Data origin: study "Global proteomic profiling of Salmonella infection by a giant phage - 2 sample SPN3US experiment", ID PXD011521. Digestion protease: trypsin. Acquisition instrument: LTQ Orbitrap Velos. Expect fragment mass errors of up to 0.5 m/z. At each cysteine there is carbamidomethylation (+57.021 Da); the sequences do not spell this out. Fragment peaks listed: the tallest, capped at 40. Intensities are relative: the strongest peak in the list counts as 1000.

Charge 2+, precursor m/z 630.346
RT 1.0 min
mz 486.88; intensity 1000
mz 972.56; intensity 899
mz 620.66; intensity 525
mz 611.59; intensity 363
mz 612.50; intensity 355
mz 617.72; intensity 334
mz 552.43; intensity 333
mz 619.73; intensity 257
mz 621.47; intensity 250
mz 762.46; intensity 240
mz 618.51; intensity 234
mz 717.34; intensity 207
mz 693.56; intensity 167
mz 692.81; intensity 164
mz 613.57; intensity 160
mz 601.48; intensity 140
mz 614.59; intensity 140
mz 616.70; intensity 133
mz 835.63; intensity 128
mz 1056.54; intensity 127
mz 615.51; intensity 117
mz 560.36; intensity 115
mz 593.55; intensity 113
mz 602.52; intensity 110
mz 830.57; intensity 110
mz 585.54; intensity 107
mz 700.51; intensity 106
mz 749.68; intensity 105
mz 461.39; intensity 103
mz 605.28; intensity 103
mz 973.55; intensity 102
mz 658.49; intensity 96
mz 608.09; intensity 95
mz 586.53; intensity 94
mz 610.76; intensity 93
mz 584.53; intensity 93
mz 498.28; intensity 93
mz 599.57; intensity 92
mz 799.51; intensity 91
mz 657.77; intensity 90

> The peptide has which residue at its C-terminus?
Lysine, symbol K.

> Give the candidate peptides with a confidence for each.
VGMPIMAVTGVGK - 0.99

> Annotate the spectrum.
461.39 (y5), 560.36 (y6), 762.46 (y8), 972.56 (y10), 486.88 (y10²⁺), 552.43 (y11²⁺), 498.28 (b5), 700.51 (b7), 799.51 (b8), 1056.54 (b11), 973.55 (y10 M+1)

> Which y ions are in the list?
y5, y6, y8, y10 and y11.

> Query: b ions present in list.
b5, b7, b8 and b11.

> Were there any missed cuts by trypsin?
It has none.

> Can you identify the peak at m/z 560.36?
m/z: 560.36 | Ion: y6 | Description: the last 6 residues (VTGVGK), charge 1+